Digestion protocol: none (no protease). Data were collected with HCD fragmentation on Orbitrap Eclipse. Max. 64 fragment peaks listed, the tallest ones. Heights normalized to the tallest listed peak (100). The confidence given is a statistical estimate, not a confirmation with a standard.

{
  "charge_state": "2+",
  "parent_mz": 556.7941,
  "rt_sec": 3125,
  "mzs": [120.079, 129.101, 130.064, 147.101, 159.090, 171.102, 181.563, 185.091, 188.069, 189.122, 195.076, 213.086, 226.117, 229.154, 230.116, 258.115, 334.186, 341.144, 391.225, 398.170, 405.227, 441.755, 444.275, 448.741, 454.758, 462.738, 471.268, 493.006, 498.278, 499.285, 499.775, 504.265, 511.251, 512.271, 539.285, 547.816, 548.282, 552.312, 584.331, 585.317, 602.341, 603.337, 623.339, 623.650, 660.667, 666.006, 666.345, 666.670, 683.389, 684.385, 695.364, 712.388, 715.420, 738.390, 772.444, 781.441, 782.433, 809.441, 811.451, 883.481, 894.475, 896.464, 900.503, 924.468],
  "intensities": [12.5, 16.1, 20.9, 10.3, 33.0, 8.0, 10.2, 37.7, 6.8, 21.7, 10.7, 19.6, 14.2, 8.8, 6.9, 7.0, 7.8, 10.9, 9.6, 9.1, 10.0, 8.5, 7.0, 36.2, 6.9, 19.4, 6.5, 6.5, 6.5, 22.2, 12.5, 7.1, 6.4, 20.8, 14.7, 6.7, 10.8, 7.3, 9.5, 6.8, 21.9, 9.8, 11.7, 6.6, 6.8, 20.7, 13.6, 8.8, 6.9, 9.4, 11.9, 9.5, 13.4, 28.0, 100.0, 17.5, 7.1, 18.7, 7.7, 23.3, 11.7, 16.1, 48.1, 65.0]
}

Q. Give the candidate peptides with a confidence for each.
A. DPQGIRAWVA [99%]

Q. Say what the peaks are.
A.
m/z 159.090: immonium W
m/z 185.091: a2
m/z 189.122: y2
m/z 195.076: b2-H2O
m/z 213.086: b2
m/z 226.117: int PQ
m/z 341.144: b3
m/z 398.170: b4
m/z 462.738: b8(2+)
m/z 499.285: y9(2+)
m/z 511.251: b5
m/z 512.271: b9(2+)
m/z 548.282: precursor-NH3(2+)
m/z 585.317: y5-NH3
m/z 602.341: y5
m/z 715.420: y6
m/z 738.390: b7
m/z 772.444: y7
m/z 883.481: y8-NH3
m/z 900.503: y8
m/z 924.468: b8

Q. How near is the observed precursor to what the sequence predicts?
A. Expected m/z 556.7960; deviation -3.4 ppm.

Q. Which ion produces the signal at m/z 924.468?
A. m/z: 924.468 | Ion: b8 | Description: the first 8 residues (DPQGIRAW), charge 1+

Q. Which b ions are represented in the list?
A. b2, b3, b4, b5, b7, b8 and b9.

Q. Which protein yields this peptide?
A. Lysozyme C (LYZ, P61626), residues 120 to 129.